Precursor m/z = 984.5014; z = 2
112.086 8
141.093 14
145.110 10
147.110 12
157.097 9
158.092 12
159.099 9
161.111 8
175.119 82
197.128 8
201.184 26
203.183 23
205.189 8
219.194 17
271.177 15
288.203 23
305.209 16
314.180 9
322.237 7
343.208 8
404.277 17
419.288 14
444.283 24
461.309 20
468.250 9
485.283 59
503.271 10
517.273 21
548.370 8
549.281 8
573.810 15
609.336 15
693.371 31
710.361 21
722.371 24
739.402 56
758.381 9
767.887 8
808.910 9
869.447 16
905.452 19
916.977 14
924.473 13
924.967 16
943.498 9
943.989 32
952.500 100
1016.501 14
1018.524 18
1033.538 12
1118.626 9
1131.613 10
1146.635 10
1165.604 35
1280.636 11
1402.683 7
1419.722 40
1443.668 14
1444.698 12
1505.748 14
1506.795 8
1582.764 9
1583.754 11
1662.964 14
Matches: {"(itraq8)-RYDFFLASDNM(ox)IR": "99%"}
PTMs: an iTRAQ 8-plex tag on the N-terminus and oxidation on M11
Calculated monoisotopic mass: 1966.9878 Da
Mass error: +0.2 ppm
Backbone bonds with an ion: 8 of 12
Protein: Ribosomal protein (PTTT1_LOCUS25626, A0A8J9X2Z5)
Residues: 117-129
Measured neutral mass: 1966.988 Da
Explained peaks:
mz,ion
175.119,y1
288.203,y2
549.281,y4
461.309,b1
739.402,b3
1033.538,b5
1146.635,b6
573.810,b6++
609.336,b7++
1419.722,b9
710.361,b9++
158.092,y1-NH3
271.177,y2-NH3
485.283,y4-CH4SO
1018.524,y9-CH4SO
1165.604,y10-CH4SO
722.371,b3-NH3
869.447,b4-NH3
1016.501,b5-NH3
1402.683,b9-NH3
758.381,b10-H2O++
1118.626,a6
952.500,precursor-CH4SO++
112.086,immonium R-NH3

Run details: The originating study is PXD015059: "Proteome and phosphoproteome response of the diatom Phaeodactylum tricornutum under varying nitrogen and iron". Sample source (organism): Phaeodactylum tricornutum. Protease for the digest: trypsin. For these measurements the instrument was LTQ Orbitrap Velos.